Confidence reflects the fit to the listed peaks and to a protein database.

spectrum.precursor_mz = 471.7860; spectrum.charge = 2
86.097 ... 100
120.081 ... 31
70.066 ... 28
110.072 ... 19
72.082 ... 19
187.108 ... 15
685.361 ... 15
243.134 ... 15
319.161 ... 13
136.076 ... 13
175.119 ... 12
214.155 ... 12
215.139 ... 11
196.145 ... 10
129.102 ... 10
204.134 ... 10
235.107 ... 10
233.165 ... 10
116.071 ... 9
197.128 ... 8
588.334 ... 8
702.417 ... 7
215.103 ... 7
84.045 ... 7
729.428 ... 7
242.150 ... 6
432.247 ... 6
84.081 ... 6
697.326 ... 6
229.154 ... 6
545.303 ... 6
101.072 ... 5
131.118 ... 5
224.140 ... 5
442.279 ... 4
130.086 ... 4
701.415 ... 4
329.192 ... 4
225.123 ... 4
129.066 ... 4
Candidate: QILGVIDK(cam), low or QILGVID(cam)K, very low
Neutral mass: 941.557 Da
Labelled peaks (best match): y1 (204.134), y2 (319.161), y3 (432.247), y5 (588.334), y6 (701.415), b2 (242.150), y1-NH3 (187.108), b2-H2O (224.140), b2-NH3 (225.123), a1 (101.072), a2 (214.155), imm. V (72.082), imm. Q-NH3 (84.045), imm. L/I (86.097)

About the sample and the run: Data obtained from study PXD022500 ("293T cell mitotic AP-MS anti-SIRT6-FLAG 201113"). This sample is of Homo sapiens origin. The sample: strain: HEK293T; material: cells; treatment: paclitaxel (mitotic arrest); time: mitosis; medium: DMEM with 10% fetal bovine serum; extract: anti-FLAG immunoprecipitation, in-gel digest. Proteins were digested with trypsin. Spectra from Q Exactive HF, fragmentation method HCD.